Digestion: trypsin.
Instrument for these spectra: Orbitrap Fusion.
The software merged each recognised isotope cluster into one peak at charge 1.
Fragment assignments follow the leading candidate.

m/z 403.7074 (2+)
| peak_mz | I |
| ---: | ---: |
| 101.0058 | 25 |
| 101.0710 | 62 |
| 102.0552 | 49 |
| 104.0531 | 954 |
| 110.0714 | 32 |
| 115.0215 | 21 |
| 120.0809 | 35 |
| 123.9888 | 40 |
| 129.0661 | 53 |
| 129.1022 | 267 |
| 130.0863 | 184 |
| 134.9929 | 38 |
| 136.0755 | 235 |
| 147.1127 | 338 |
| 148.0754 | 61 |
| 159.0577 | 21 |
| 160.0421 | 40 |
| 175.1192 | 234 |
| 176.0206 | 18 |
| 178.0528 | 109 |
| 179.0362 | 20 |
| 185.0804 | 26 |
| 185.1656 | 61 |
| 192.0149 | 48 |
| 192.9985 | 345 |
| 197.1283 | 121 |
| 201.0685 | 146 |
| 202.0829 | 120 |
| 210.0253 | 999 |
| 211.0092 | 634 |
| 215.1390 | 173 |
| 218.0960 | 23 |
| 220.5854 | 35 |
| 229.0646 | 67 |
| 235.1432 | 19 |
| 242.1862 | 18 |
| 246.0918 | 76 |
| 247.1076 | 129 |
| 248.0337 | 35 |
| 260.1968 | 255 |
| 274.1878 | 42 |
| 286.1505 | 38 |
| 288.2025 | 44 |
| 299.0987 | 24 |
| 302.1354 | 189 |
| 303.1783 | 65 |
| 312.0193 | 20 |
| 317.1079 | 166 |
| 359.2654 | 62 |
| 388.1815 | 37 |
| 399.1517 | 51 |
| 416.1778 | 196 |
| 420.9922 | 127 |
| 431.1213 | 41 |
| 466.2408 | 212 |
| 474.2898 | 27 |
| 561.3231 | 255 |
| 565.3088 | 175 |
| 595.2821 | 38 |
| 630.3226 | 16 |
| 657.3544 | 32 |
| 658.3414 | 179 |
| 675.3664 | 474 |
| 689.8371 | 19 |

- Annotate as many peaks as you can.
  imm. M: 104.0531
y1-H2O: 129.1022
y1-NH3: 130.0863
y1: 147.1127
a2: 218.0960
b2-NH3: 229.0646
y2-H2O: 242.1862
b2: 246.0918
y2: 260.1968
internal NSD-H2O: 299.0987
internal SDV: 302.1354
internal NSD: 317.1079
y3: 359.2654
internal NSDV: 416.1778
b4-NH3: 431.1213
y4: 474.2898
y5: 561.3231
y6-H2O: 657.3544
y6-NH3: 658.3414
y6: 675.3664

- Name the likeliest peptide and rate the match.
  1) MNSDVIK - high, 99%

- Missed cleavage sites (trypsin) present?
  It has none.

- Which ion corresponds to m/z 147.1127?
  At m/z 147.1127: y1, corresponding to the last residue (K), charge 1+.

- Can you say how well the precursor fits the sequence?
  -0.2 ppm, based on a calculated m/z of 403.7075.